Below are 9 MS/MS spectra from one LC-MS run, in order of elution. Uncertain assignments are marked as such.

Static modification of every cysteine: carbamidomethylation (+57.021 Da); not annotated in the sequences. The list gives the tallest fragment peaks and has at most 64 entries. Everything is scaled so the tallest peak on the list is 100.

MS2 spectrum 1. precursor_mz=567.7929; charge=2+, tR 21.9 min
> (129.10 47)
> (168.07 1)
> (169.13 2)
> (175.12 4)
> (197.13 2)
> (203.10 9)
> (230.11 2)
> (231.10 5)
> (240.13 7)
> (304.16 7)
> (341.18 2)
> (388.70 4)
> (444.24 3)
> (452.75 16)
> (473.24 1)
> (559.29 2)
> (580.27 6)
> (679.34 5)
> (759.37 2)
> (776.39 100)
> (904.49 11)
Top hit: TQ(+0.98)KPVFEER 99%
Calculated mass: 1133.5717 Da; Precursor error: -0.4 ppm; Intensity explained: 76%; Bonds covered: 6 of 8; Protein: Synaptotagmin-17 (SYT17, Q9BSW7); Organism: Homo sapiens
Fragment assignments: 169.13 internal PV-CO; 175.12 y1; 197.13 internal PV; 203.10 a2; 231.10 b2; 304.16 y2; 341.18 b3-H2O; 388.70 y6++; 444.24 y7-NH3++; 452.75 y7++; 473.24 internal PVFE; 559.29 parent-NH3++; 580.27 y4; 679.34 y5; 759.37 y6-NH3; 776.39 y6; 904.49 y7

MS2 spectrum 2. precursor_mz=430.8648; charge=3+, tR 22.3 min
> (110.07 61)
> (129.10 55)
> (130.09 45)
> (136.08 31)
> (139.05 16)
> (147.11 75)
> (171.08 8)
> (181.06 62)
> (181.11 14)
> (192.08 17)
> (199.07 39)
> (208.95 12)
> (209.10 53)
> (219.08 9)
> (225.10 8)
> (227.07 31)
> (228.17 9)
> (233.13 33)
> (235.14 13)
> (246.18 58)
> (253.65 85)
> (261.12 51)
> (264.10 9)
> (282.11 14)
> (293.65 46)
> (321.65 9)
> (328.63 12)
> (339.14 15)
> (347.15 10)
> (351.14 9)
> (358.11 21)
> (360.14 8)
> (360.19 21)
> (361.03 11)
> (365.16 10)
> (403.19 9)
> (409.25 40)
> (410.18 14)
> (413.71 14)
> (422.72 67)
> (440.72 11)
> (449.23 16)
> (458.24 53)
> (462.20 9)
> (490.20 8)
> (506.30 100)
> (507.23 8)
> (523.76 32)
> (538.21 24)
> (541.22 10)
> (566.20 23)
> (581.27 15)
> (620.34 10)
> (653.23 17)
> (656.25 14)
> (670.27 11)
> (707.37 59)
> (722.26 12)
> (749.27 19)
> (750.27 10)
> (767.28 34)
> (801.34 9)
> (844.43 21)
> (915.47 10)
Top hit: Q(+0.98)DMAHSNPYVK 99%
Calculated mass: 1289.5710 Da; Precursor error: +1.2 ppm; Intensity explained: 72%; Bonds covered: 10 of 10; Protein: Synaptotagmin-17 (SYT17, Q9BSW7); Organism: Homo sapiens
Fragment assignments: 110.07 H immonium; 129.10 y1-H2O; 130.09 y1-NH3; 136.08 Y immonium; 147.11 y1; 181.11 internal AH-CO; 209.10 internal AH; 225.10 internal HS; 227.07 b2-H2O; 228.17 y2-H2O; 233.13 internal PY-CO; 246.18 y2; 253.65 y4++; 261.12 internal PY; 339.14 internal HSN; 358.11 b3-H2O; 360.19 internal PYV; 409.25 y3; 410.18 internal AHSN; 413.71 y7-H2O++; 422.72 y7++; 449.23 y8-H2O++; 458.24 y8++; 462.20 internal SNPY; 506.30 y4; 523.76 y9++; 566.20 b5-H2O; 581.27 y10++; 620.34 y5; 653.23 b6-H2O; 707.37 y6; 767.28 b7-H2O; 844.43 y7; 915.47 y8

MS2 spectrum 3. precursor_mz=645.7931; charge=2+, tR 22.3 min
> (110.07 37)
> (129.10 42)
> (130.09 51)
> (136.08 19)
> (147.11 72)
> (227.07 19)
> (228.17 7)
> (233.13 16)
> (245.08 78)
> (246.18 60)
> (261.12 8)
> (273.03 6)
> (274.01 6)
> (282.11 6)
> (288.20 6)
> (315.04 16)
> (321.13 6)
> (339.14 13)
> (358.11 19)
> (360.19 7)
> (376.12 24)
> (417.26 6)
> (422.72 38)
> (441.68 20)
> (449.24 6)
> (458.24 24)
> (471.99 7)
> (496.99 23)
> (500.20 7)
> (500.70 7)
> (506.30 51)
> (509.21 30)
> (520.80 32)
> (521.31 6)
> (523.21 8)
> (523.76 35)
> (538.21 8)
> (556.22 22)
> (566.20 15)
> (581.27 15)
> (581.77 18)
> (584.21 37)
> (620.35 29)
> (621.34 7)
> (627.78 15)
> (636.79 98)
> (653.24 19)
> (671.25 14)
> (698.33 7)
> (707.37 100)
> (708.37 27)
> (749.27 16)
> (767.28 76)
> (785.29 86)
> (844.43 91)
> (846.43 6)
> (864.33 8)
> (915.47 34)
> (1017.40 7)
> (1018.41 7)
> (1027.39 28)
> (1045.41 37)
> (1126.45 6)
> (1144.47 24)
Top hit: Q(+0.98)DMAHSNPYVK 99%
Calculated mass: 1289.5710 Da; Precursor error: +0.5 ppm; Intensity explained: 84%; Bonds covered: 10 of 10; Protein: Synaptotagmin-17 (SYT17, Q9BSW7); Organism: Homo sapiens
Fragment assignments: 110.07 H immonium; 129.10 y1-H2O; 130.09 y1-NH3; 136.08 Y immonium; 147.11 y1; 227.07 b2-H2O; 228.17 y2-H2O; 233.13 internal PY-CO; 245.08 b2; 246.18 y2; 261.12 internal PY; 321.13 internal HSN-H2O; 339.14 internal HSN; 358.11 b3-H2O; 360.19 internal PYV; 376.12 b3; 422.72 y7++; 441.68 b8++; 449.24 y8-H2O++; 458.24 y8++; 506.30 y4; 523.21 b9++; 523.76 y9++; 556.22 a5; 566.20 b5-H2O; 581.27 y10++; 581.77 y10++ M+1; 584.21 b5; 620.35 y5; 636.79 parent-H2O++; 653.24 b6-H2O; 671.25 b6; 707.37 y6; 767.28 b7-H2O; 785.29 b7; 844.43 y7; 864.33 b8-H2O; 915.47 y8; 1027.39 b9-H2O; 1045.41 b9; 1144.47 b10

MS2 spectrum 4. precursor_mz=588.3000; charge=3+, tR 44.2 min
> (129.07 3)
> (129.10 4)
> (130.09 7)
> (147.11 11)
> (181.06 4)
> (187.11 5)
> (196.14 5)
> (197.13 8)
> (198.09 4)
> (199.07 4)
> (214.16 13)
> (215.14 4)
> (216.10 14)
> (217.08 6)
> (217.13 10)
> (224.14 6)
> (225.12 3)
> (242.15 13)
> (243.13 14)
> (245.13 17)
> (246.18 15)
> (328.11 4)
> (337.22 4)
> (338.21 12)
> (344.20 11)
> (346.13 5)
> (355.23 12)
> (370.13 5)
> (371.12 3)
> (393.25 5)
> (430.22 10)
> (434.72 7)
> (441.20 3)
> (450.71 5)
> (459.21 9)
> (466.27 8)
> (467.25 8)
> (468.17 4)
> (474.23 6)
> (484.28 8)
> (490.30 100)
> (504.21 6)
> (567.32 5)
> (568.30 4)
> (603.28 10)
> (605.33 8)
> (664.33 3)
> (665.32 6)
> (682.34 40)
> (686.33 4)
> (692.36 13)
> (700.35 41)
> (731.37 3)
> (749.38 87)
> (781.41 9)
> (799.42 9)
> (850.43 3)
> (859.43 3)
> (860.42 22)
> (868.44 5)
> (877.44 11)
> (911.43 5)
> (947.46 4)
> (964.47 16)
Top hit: QLLQ(+0.98)TDVSQGSDPFVK 99%
Calculated mass: 1761.8785 Da; Precursor error: -0.2 ppm; Intensity explained: 89%; Bonds covered: 13 of 15; Protein: Synaptotagmin-17 (SYT17, Q9BSW7); Organism: Homo sapiens
Fragment assignments: 129.10 y1-H2O; 130.09 y1-NH3; 147.11 y1; 187.11 internal VS; 197.13 y3++; 198.09 internal SQ-H2O; 199.07 internal TD-H2O; 214.16 a2; 215.14 internal LQ(+0.98)-CO; 216.10 internal SQ; 217.08 internal TD; 217.13 internal PF-CO; 224.14 b2-H2O; 225.12 b2-NH3; 242.15 b2; 243.13 internal LQ(+0.98); 245.13 internal PF; 246.18 y2; 328.11 internal Q(+0.98)TD-H2O; 337.22 b3-H2O; 338.21 b3-NH3; 344.20 internal PFV; 346.13 internal Q(+0.98)TD; 355.23 b3; 393.25 y3; 430.22 y8-H2O++; 459.21 internal LQ(+0.98)TD; 466.27 b4-H2O; 467.25 b4-NH3; 474.23 y9-NH3++; 484.28 b4; 490.30 y4; 567.32 b5-H2O; 568.30 b5-NH3; 605.33 y5; 682.34 b6-H2O; 692.36 y6; 700.35 b6; 731.37 y7-H2O; 749.38 y7; 781.41 b7-H2O; 799.42 b7; 859.43 y8-H2O; 860.42 y8-NH3; 868.44 b8-H2O; 877.44 y8; 964.47 y9

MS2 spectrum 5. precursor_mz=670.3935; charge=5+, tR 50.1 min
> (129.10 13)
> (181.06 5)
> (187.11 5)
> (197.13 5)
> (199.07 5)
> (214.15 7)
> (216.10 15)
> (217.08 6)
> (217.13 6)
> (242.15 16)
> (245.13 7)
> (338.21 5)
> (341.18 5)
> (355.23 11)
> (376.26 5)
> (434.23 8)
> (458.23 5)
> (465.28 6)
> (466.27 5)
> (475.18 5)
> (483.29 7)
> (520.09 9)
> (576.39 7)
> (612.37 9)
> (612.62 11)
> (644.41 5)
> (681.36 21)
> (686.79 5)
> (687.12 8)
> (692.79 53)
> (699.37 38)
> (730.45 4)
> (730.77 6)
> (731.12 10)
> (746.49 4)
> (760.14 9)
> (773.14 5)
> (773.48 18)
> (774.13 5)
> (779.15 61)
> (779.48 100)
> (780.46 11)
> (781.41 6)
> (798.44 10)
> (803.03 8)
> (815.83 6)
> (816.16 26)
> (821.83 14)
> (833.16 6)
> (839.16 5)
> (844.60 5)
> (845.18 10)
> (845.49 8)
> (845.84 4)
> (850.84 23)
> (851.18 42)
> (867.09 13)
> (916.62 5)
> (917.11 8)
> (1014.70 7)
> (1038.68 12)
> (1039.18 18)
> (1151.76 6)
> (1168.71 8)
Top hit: QLLQTDVSQGSDPFVKIQLVHGLKLVKTKK 99%
Calculated mass: 3346.9340 Da; Precursor error: -0.9 ppm; Intensity explained: 74%; Bonds covered: 18 of 29; Protein: Synaptotagmin-17 (SYT17, Q9BSW7); Organism: Homo sapiens
Fragment assignments: 129.10 y1-H2O; 187.11 internal VS; 199.07 internal TD-H2O; 214.15 a2; 216.10 internal SQ; 217.08 internal TD; 217.13 internal PF-CO; 242.15 b2; 245.13 internal PF; 338.21 b3-NH3; 355.23 b3; 376.26 y3; 458.23 internal LQTD; 465.28 b4-H2O; 466.27 b4-NH3; 483.29 b4; 576.39 y10++; 681.36 b6-H2O; 692.79 y18+++; 699.37 b6; 731.12 y19+++; 746.49 y13++; 760.14 y20+++; 779.15 y21+++; 779.48 y21+++ M+1; 781.41 b7-NH3; 798.44 b7; 803.03 y14++; 821.83 y22+++; 844.60 y7; 850.84 y23+++; 851.18 y23+++ M+1; 867.09 y15++; 916.62 y16++; 1014.70 y9; 1038.68 y18++; 1039.18 y18++ M+1; 1151.76 y10

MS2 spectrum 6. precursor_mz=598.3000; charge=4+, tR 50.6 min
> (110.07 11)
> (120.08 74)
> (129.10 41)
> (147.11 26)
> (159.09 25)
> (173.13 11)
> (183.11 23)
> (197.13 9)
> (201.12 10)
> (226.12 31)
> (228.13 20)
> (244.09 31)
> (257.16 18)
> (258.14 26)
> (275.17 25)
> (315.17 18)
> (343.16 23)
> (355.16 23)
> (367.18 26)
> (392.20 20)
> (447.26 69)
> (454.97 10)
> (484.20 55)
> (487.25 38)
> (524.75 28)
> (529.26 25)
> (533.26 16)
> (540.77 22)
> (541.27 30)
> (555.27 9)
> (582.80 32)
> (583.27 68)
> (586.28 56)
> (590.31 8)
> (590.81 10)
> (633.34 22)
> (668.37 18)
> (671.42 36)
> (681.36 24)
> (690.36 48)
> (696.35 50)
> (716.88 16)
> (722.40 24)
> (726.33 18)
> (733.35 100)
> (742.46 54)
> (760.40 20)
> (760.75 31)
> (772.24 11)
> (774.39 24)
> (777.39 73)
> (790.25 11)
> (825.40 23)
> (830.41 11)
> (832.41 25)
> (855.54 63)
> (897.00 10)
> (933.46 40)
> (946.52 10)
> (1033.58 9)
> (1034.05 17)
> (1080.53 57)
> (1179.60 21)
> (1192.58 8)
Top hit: VPQEELENASLVFTVFGHNMK with an M+1 precursor 45% or VPQEELEN(+0.98)ASLVFTVFGHNMK 40%
Protein: Synaptotagmin-17 (SYT17, Q9BSW7); Organism: Homo sapiens
Fragment assignments (first sequence): 110.07 H immonium; 120.08 F immonium; 129.10 y1-H2O; 147.11 y1; 173.13 internal SL-CO; 183.11 internal SL-H2O; 197.13 b2; 201.12 internal SL; 226.12 internal PQ; 244.09 internal EN; 355.16 internal PQE; 367.18 y6++; 392.20 y3; 484.20 internal PQEE; 529.26 y4; 540.77 y9++; 541.27 y9++ M+1; 555.27 a5; 583.27 b5; 586.28 y5; 590.31 y10++; 681.36 y12-H2O++; 690.36 y12++; 696.35 b6; 716.88 y13-H2O++; 726.33 internal PQEELE; 733.35 y6; 774.39 y14-NH3++; 825.40 b7; 832.41 y7; 933.46 y8; 1080.53 y9; 1179.60 y10; 1192.58 b11-H2O

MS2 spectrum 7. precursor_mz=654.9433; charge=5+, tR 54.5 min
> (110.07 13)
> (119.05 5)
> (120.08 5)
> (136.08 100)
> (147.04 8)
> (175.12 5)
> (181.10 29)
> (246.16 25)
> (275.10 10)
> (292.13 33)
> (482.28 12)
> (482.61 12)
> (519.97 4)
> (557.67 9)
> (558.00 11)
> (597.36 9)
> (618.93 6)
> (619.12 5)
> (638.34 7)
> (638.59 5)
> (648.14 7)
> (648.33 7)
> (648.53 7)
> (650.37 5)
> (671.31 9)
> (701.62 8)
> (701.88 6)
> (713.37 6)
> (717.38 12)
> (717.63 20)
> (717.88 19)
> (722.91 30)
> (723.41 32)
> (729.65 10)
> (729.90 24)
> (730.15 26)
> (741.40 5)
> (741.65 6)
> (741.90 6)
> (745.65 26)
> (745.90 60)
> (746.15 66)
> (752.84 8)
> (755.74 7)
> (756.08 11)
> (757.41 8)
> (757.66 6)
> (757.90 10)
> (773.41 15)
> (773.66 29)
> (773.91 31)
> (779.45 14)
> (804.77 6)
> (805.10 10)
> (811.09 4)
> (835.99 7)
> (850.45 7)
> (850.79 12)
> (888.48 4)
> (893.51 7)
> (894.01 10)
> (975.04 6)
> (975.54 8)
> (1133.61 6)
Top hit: YQLGM(+15.99)LHFSTQYDLLHNHLTVRVIEAR 90%
Calculated mass: 3269.6768 Da; Precursor error: +1.0 ppm; Intensity explained: 45%; Bonds covered: 12 of 26; Protein: Synaptotagmin-17 (SYT17, Q9BSW7); Organism: Homo sapiens
Fragment assignments: 110.07 H immonium; 120.08 F immonium; 136.08 Y immonium; 175.12 y1; 246.16 y2; 275.10 b2-NH3; 292.13 b2; 482.28 y12+++; 482.61 y12+++ M+1; 519.97 y13+++; 557.67 y14+++; 558.00 y14+++ M+1; 597.36 y10++; 650.37 y16+++; 722.91 y12++; 723.41 y12++ M+1; 755.74 y19+++; 756.08 y19+++ M+1; 779.45 y13++; 804.77 y20+++; 805.10 y20+++ M+1; 835.99 y14++; 850.45 y21+++; 850.79 y21+++ M+1; 893.51 y15++; 894.01 y15++ M+1; 975.04 y16++; 975.54 y16++ M+1

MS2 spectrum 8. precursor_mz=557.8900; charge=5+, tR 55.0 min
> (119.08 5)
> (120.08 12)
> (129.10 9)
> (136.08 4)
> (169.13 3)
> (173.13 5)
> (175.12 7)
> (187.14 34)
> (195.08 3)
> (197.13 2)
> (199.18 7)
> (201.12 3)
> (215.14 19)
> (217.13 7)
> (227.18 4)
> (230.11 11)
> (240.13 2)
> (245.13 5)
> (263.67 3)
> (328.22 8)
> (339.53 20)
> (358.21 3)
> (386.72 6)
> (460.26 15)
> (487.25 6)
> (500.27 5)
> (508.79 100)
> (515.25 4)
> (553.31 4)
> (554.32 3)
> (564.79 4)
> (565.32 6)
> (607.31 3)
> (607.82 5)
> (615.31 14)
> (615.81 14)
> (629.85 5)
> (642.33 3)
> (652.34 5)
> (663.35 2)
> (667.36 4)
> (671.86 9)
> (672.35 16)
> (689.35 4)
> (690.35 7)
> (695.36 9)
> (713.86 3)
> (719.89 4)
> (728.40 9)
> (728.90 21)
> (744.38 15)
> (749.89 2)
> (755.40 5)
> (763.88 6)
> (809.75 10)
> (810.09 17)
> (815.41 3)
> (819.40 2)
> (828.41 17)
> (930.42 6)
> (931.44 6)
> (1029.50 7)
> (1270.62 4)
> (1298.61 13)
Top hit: TQKPVFEERYTFEIPFLEAQRR with an M+1 precursor 90%
Calculated mass: 2783.4395 Da; Intensity explained: 53%; Bonds covered: 12 of 21; Protein: Synaptotagmin-17 (SYT17, Q9BSW7); Organism: Homo sapiens
Fragment assignments: 120.08 F immonium; 136.08 Y immonium; 169.13 internal PV-CO; 175.12 y1; 197.13 internal PV; 217.13 internal PF-CO; 230.11 b2; 245.13 internal PF; 339.53 y8+++; 358.21 b3; 386.72 y6++; 460.26 y7++; 487.25 internal FEIP; 500.27 y8-NH3++; 508.79 y8++; 565.32 y9++; 629.85 y10++; 642.33 y5-NH3; 652.34 y15+++; 690.35 b11++; 695.36 y16+++; 744.38 y17+++; 763.88 b12++; 809.75 y19+++; 810.09 y19+++ M+1; 819.40 b13-H2O++; 828.41 b13++

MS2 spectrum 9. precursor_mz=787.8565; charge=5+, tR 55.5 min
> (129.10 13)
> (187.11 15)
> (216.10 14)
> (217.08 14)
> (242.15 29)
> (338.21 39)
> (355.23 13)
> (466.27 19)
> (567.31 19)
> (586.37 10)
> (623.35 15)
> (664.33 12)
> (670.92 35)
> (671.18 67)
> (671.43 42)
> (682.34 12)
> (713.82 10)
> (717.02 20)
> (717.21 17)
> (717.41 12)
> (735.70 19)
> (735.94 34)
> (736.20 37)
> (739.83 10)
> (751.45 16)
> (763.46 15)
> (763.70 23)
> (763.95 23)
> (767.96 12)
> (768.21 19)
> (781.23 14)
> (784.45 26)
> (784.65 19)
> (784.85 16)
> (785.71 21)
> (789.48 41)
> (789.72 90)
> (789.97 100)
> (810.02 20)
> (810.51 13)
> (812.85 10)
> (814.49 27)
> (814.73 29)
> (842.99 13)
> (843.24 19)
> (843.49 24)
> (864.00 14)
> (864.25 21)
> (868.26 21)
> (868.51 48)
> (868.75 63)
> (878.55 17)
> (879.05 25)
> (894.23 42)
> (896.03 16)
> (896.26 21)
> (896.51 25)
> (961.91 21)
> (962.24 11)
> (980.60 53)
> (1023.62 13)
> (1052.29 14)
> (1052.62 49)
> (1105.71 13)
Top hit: (-17.03)-QLLQTDVSQGSDPFVKIQLVHGLKLVKTKKTSFLR 90%
Calculated mass: 3934.2408 Da; Precursor error: +1.4 ppm; Intensity explained: 26%; Bonds covered: 12 of 34; Protein: Synaptotagmin-17 (SYT17, Q9BSW7); Organism: Homo sapiens
Fragment assignments: 338.21 b3; 466.27 b4; 567.31 b5; 623.35 y5; 664.33 b6-H2O; 682.34 b6; 751.45 y6; 784.45 parent-NH3^5; 784.65 parent-NH3^5 M+1; 784.85 parent-NH3^5 M+2; 810.02 y14++; 812.85 y21+++; 878.55 y15++; 879.05 y15++ M+1; 894.23 y23+++; 980.60 y8; 1052.29 y28+++; 1052.62 y28+++ M+1

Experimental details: The sample under study is from Homo sapiens. Peptides were generated by digestion with trypsin. Fragmentation was carried out by HCD.